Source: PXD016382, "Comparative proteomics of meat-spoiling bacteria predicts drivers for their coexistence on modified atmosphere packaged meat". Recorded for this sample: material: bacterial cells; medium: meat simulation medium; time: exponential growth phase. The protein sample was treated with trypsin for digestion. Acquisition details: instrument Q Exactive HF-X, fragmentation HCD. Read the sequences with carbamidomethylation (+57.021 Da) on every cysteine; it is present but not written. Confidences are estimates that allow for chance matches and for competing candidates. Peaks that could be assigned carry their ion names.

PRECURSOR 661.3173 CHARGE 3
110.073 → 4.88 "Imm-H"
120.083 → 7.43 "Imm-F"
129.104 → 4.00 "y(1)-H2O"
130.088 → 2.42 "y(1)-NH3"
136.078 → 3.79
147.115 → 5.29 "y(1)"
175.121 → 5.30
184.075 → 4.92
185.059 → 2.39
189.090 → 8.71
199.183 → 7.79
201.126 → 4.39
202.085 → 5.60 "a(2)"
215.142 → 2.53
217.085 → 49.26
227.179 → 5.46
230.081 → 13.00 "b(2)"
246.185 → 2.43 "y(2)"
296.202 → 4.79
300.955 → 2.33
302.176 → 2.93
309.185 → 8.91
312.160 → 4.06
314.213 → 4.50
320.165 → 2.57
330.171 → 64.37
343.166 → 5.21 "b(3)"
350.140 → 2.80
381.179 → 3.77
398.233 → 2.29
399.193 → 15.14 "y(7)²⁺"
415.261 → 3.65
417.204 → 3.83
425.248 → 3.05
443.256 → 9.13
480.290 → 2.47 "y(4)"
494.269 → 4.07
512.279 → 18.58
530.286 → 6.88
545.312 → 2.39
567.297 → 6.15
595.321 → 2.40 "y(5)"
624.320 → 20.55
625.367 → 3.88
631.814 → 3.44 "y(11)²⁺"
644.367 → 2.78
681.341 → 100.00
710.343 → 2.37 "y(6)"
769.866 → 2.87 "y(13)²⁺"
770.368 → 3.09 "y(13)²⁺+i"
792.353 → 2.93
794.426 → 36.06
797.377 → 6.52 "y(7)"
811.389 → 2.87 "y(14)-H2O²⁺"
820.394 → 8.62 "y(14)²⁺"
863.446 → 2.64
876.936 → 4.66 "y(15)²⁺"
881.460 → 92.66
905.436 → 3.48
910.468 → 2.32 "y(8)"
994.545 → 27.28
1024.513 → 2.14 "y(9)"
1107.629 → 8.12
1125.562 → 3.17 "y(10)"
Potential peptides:
* NDLTFEHTNISDDSFVK | very strong, 99%
Modified residues: none | Theoretical neutral mass: 1980.9065 Da | Bond coverage: 13 of 16 | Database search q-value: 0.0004 | Precursor neutral mass: 1980.930 Da